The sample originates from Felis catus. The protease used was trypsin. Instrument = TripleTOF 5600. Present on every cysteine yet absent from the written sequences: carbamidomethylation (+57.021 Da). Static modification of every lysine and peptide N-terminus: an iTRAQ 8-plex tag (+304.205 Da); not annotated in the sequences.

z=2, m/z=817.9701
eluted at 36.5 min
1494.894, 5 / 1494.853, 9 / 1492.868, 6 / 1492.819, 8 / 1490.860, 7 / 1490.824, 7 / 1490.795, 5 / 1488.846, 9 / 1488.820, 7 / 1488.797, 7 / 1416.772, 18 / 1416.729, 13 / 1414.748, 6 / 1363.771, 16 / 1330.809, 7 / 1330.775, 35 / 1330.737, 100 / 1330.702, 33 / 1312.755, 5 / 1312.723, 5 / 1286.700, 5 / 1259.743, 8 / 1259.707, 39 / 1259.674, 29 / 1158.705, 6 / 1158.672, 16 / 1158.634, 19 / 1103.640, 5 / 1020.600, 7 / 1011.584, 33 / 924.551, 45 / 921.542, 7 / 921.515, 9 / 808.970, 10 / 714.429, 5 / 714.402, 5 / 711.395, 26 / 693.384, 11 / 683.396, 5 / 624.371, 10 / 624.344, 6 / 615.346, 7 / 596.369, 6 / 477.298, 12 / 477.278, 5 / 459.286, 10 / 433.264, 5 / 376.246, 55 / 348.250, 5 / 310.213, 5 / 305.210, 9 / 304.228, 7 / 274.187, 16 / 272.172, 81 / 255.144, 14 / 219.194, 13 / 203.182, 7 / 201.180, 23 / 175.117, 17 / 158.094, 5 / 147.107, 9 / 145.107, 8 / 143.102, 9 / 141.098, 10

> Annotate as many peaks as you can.
m/z 158.09: y1-NH3
m/z 175.12: y1
m/z 255.14: y2-NH3
m/z 272.17: y2
m/z 305.21: intact tag
m/z 310.21: internal PIV
m/z 348.25: a1
m/z 376.25: b1
m/z 459.29: b2-H2O
m/z 477.30: b2
m/z 596.37: a3
m/z 615.35: y5
m/z 624.37: b3
m/z 693.38: b4-H2O
m/z 711.40: b4
m/z 714.40: y6
m/z 808.97: p-H2O^2+
m/z 921.54: b6
m/z 924.55: y8
m/z 1011.58: y9
m/z 1020.60: b7
m/z 1103.64: b8-H2O
m/z 1158.63: y10
m/z 1259.71: y11
m/z 1363.77: b10

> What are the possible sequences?
1) ATFSPIVTLEPR - almost certain, 99%